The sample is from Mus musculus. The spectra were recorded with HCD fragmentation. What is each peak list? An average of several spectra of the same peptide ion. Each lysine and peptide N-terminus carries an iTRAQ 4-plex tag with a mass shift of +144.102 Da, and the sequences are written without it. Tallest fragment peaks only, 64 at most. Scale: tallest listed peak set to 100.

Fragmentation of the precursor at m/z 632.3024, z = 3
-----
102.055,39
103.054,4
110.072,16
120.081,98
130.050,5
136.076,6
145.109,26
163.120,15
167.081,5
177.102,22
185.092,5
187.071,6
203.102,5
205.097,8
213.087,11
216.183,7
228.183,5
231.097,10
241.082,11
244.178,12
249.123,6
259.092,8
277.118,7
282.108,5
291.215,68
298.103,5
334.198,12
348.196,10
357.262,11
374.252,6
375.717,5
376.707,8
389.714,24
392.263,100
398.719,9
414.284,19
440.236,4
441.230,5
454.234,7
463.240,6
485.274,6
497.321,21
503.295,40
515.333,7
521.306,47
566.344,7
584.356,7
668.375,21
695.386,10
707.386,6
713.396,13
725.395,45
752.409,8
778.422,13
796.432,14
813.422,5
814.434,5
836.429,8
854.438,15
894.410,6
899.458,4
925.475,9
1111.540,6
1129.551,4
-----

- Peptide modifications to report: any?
  Yes, it carries phosphorylation on S5.

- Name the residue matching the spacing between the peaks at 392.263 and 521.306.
  The interval measures 129.043 and matches glutamate (E), residue mass 129.043.

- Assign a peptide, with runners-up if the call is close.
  {"VLGTS(+79.97)ETEEGFETK": "90%", "VLGT(+79.97)SETEEGFETK": "5%"}

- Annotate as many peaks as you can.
  m/z 102.055: imm. E
m/z 120.081: imm. F
m/z 145.109: whole tag
m/z 177.102: internal-GF-28
m/z 187.071: internal-EG
m/z 203.102: internal-ET-28
m/z 205.097: internal-GF
m/z 213.087: internal-ET-18
m/z 216.183: a1
m/z 231.097: internal-ET
m/z 241.082: internal-EE-18
m/z 244.178: b1
m/z 249.123: internal-FE-28
m/z 259.092: internal-EE
m/z 277.118: internal-FE
m/z 291.215: y1
m/z 357.262: b2
m/z 374.252: y2-18
m/z 392.263: y2
m/z 414.284: b3
m/z 497.321: b4-18
m/z 503.295: y3-18
m/z 515.333: b4
m/z 521.306: y3
m/z 584.356: b5-98
m/z 668.375: y4
m/z 707.386: y5-18
m/z 713.396: b6-98
m/z 725.395: y5
m/z 836.429: y6-18
m/z 854.438: y6
m/z 894.410: b7-18
m/z 1129.551: b10-98